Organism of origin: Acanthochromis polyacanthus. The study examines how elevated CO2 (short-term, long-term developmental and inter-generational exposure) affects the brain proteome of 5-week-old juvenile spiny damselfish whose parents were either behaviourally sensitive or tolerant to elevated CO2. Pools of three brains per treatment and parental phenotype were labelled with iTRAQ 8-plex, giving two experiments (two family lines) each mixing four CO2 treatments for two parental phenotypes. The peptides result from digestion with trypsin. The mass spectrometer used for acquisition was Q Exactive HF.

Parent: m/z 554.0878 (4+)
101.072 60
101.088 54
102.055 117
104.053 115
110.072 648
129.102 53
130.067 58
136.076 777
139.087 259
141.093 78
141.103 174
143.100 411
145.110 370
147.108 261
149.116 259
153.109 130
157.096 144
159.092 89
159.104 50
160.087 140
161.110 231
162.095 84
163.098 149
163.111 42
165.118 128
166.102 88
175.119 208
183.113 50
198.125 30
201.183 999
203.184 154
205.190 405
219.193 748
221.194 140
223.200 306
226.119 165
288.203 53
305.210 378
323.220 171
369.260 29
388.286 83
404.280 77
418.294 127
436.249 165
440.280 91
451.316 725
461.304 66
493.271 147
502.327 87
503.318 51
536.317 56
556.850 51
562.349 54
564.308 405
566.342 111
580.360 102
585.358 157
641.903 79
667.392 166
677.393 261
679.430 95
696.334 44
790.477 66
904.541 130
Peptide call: [iTRAQ8plex]-MGALISK[iTRAQ8plex]PQLDK[iTRAQ8plex], probability 0.90
Calculated mass: 2212.3381 Da
Precursor mass error: -7.2 ppm
Explained intensity: 22%
Bond coverage: 9 of 11
Interpreted peaks: 101.072 = imm. Q | 104.053 = imm. M | 305.210 = cleaved tag | 436.249 = b1 | 451.316 = y1 | 493.271 = b2 | 536.317 = a3 | 564.308 = b3 | 566.342 = y2 | 677.393 = b4 | 679.430 = y3 | 790.477 = b5 | 904.541 = y5